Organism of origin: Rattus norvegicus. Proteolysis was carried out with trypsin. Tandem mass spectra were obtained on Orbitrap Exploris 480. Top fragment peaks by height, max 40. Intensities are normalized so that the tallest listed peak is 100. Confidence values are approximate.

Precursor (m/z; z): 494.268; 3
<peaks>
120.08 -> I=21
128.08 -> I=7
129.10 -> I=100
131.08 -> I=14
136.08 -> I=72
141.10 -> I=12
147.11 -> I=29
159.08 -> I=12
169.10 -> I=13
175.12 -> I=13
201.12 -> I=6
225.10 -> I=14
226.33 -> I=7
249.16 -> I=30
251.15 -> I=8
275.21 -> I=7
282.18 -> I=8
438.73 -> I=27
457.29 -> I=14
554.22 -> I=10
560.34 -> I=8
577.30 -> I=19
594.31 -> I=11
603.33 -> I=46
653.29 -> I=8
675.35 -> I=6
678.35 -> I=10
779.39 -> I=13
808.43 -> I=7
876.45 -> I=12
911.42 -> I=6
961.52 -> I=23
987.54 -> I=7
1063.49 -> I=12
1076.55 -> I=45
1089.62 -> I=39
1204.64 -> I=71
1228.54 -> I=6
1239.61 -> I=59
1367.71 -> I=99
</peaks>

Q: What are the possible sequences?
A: IYDSFRELPGRK 99%

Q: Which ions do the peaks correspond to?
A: 147.11 = y1, 457.29 = y4, 1089.62 = y9, 1204.64 = y10, 1367.71 = y11, 911.42 = b7, 129.10 = y1-H2O, 594.31 = y10-NH3²⁺, 675.35 = y11-H2O²⁺, 249.16 = a2, 120.08 = imm. F, 136.08 = imm. Y

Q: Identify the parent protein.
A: NADH dehydrogenase [ubiquinone] 1 alpha subcomplex subunit 10, mitochondrial (Ndufa10, Q561S0), residues 327 to 338 (not unique: other genes encoding it, 1).

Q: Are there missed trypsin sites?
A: 2, on the C-terminal side of R6 and R11.

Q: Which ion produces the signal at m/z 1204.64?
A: m/z 1204.64, ion y10, the last 10 residues (DSFRELPGRK), charge 1+.

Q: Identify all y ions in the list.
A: y1, y4, y9, y10 and y11.